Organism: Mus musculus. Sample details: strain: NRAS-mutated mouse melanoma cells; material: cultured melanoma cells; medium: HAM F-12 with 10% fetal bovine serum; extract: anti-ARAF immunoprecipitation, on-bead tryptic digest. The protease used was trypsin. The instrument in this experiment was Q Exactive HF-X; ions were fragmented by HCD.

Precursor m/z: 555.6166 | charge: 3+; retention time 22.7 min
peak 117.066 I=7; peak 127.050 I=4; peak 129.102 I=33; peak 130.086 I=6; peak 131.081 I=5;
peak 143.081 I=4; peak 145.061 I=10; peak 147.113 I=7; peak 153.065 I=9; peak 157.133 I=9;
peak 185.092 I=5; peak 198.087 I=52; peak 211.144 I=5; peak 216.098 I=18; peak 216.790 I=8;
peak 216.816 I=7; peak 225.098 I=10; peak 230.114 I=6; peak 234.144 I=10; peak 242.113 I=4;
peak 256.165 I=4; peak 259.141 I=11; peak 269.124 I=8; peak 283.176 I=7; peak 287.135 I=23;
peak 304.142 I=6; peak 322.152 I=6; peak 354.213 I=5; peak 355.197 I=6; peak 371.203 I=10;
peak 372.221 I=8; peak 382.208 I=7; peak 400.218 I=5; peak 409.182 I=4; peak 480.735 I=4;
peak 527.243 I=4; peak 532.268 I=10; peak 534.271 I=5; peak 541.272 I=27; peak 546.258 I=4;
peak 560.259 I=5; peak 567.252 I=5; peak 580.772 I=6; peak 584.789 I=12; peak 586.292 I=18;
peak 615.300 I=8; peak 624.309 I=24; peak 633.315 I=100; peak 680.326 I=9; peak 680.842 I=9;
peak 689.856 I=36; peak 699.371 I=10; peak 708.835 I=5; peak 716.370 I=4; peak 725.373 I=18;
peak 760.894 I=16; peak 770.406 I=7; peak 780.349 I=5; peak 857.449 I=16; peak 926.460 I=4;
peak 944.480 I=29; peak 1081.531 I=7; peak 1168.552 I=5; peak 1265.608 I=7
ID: GSAALPSHSSAISQHSK
How sure: 99%
Alternatives: none
Modified residues: none; Calculated monoisotopic mass: 1663.8278 Da; Share of listed intensity explained: 84%; Backbone bonds with an ion: 14 of 16; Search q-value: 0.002; Measured neutral mass: 1663.828 Da; Peptide ends: one end was not made by the enzyme; Order not fixed by the main ion series: G1-S2, S13-Q14
Annotated peaks: y12^2 (633.315), b3-H2O (198.087), y13^2 (689.856), y1-H2O (129.102), y9 (944.480), y10^2 (541.272), y12-H2O^2 (624.309), b4 (287.135), y5 (586.292), b3 (216.098), y14^2 (725.373), y8 (857.449), y15^2 (760.894), y11^2 (584.789), a4 (259.141), y3 (371.203), y10-H2O^2 (532.268), y6 (699.371), int(SH) (225.098), b2 (145.061), y2 (234.144), y13-H2O^2 (680.842), a5 (372.221), b4-H2O (269.124), b5-H2O (382.208), y10 (1081.531), y12 (1265.608), y7 (770.406), a2 (117.066), y1 (147.113), int(PSH) (322.152), y1-NH3 (130.086), int(SAA) (230.114), int(PSH-H2O) (304.142), int(PSHSSA) (567.252), int(LP) (211.144), int(PS) (185.092), b5 (400.218), y9-H2O (926.460), b2-H2O (127.050), int(PSHS) (409.182), int(AAL) (256.165), int(AA) (143.081), y14-H2O^2 (716.370)